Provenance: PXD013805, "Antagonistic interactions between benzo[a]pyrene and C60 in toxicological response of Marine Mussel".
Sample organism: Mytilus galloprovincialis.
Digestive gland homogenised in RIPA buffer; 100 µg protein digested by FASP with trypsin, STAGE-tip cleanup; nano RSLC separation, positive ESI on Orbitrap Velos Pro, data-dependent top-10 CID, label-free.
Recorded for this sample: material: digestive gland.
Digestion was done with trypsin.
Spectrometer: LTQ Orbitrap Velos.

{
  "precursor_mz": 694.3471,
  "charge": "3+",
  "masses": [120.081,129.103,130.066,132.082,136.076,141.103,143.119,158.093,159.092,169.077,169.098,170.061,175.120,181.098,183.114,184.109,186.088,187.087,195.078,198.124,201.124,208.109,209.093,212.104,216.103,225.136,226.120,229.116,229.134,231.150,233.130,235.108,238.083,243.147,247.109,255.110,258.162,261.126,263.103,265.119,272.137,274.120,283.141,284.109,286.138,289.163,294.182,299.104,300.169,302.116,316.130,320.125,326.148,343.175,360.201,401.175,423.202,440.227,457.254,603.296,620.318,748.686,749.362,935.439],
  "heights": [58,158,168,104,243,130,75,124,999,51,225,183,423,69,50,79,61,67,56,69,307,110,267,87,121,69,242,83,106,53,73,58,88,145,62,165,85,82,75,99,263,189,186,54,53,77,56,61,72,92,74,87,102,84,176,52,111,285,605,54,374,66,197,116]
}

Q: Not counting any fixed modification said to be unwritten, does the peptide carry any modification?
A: No.

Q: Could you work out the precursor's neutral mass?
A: (m/z − 1.00728) × 3 = 2080.019 Da.

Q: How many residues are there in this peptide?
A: A total of 17 residues.

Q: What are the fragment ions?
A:
ion	m/z
imm. F	120.081
imm. Y	136.076
internal PA-CO	141.103
y1-NH3	158.093
imm. W	159.092
internal PA	169.098
y1	175.120
internal AN	186.088
b2-H2O	225.136
b2-NH3	226.120
y4++	229.134
internal YP-CO	233.130
internal FD-CO	235.108
b2	243.147
internal YP	261.126
internal FD	263.103
y2-NH3	272.137
internal DW-CO	274.120
internal PAN	283.141
y2	289.163
internal DW	302.116
internal WE	316.130
internal FDG	320.125
y3-NH3	343.175
y3	360.201
y4-NH3	440.227
y4	457.254
y5-NH3	603.296
y5	620.318
y6	749.362
y7	935.439

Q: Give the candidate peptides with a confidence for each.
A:
#1 KNKFDGLDLDWEYPANR	secure, 99%